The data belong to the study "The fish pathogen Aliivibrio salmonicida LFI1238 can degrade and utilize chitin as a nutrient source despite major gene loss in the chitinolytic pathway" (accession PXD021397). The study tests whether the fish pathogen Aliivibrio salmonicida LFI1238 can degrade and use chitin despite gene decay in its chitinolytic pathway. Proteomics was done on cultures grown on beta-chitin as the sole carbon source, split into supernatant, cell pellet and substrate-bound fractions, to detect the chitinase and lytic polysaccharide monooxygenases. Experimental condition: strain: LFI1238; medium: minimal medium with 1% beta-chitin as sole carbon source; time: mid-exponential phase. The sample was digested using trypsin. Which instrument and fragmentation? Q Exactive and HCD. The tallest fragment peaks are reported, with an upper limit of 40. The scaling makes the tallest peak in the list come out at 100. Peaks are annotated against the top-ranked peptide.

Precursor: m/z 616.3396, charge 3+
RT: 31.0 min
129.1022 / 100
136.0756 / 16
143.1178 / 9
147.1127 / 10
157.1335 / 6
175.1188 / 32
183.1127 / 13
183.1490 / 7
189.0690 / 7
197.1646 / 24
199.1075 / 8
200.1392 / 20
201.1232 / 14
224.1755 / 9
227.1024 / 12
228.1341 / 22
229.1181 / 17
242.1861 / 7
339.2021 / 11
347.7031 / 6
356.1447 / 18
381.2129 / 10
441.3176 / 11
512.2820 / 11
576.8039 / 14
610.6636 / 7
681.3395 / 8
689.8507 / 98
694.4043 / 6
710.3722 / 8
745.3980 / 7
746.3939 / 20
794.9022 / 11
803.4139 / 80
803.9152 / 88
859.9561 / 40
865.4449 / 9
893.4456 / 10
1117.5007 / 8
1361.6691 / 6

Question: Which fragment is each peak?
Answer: 175.1188: y1 +R, 694.4043: y5, 347.7031: y5++, 512.2820: y8++ +ISE, 576.8039: y9++ +E, 689.8507: y11++ +PE, 746.3939: y12++ +L, 803.4139: y13++ +N, 859.9561: y14++ +I, 242.1861: b2 +KI, 893.4456: y7-NH3, 1361.6691: y11-NH3, 681.3395: y11-NH3++, 794.9022: y13-NH3++, 224.1755: b2-H2O, 339.2021: b3-NH3, 610.6636: p-NH3+++, 183.1127: int(IS-H2O), 199.1075: int(PE-CO), 200.1392: int(IN-CO), 201.1232: int(IS), 227.1024: int(PE), 228.1341: int(IN), 356.1447: int(PEE), 136.0756: imm. Y, 803.9152: y13++ 13C

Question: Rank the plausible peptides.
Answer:
1) KINLPEEISESIYRR (prob. 99%)

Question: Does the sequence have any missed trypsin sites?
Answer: Cleavage did not occur after K1 and R14; the total is 2.